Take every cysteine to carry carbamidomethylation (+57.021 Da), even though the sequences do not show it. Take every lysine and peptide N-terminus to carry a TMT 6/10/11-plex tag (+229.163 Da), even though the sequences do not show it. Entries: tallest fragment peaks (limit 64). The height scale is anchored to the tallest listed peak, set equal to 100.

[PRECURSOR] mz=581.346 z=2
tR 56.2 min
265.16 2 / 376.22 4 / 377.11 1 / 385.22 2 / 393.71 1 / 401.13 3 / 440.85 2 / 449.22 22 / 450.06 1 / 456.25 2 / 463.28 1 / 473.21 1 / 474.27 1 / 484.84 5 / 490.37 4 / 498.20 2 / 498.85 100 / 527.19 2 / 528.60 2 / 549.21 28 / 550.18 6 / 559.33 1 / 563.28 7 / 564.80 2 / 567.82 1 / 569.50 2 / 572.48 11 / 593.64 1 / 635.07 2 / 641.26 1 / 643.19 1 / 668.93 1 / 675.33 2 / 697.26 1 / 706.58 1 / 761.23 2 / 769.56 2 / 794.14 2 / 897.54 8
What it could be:
1. LLANQQVF, probability 80%
Interpreted peaks: 265.16 is y2, 376.22 is y3-NH3, 377.11 is y3-NH3 isotope, 456.25 is b2, 572.48 is parent-H2O++, 769.56 is b5, 897.54 is b6

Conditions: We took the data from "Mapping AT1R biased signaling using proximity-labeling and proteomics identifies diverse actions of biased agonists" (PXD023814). The analysed material came from Homo sapiens. Recorded for this sample: material: cells (streptavidin-enriched proximity-labeled proteins); genotype: doxycycline-inducible AT1R-APEX overexpression; extract: biotin-streptavidin enrichment; method: TMT multiplexed labeling, Orbitrap. Peptides were produced with trypsin as the protease. The peptide ions were fragmented by CID. Fragment masses are of low resolution, good to about 0.5 m/z.